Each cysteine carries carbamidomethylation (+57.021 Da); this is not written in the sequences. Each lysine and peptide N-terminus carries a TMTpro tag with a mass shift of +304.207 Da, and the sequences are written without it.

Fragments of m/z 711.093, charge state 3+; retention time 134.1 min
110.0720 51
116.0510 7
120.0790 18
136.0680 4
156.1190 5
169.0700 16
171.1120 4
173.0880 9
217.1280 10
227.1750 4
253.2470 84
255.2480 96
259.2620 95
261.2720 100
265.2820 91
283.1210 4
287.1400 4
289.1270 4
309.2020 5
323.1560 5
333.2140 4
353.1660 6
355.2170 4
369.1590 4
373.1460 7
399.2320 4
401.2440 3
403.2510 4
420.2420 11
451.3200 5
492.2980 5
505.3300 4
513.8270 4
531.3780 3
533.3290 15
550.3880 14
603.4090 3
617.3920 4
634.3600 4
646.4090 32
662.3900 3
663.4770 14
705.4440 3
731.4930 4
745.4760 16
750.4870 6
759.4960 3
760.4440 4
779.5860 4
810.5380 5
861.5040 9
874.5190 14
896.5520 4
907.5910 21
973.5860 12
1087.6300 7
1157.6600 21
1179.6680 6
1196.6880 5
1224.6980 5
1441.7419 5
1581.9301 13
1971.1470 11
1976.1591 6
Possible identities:
  DILVEVNHPFIVK (confident, 99%)
Mods: only the fixed ones
Chemical formula: C88[13C]14H165N19[15N]4O25
Monoisotopic mass: 2130.2698 Da
Explained intensity: 27%
Bonds covered: 12 of 12
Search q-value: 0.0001
Precursor neutral mass: 2130.257 Da
Peak identities: Imm-H = 110.0720, Imm-F = 120.0790, b1 = 420.2420, y1 = 451.3200, a2 = 505.3300, b2 = 533.3290, y2 = 550.3880, b3 = 646.4090, y3 = 663.4770, b4 = 745.4760, y4 = 810.5380, b5 = 874.5190, y5 = 907.5910, b6 = 973.5860, b7 = 1087.6300, a8 = 1196.6880, b8 = 1224.6980, y11-NH3 = 1581.9301

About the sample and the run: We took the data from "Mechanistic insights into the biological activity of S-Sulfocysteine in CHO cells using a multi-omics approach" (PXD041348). Taxonomy: Cricetulus griseus. Recorded for this sample: run type: fraction series; strain: CHO-K1 GS; material: cells; extract: tryptic peptides, high pH reversed-phase fraction; fraction: fraction 3. Cleaved with trypsin. Run on timsTOF Pro.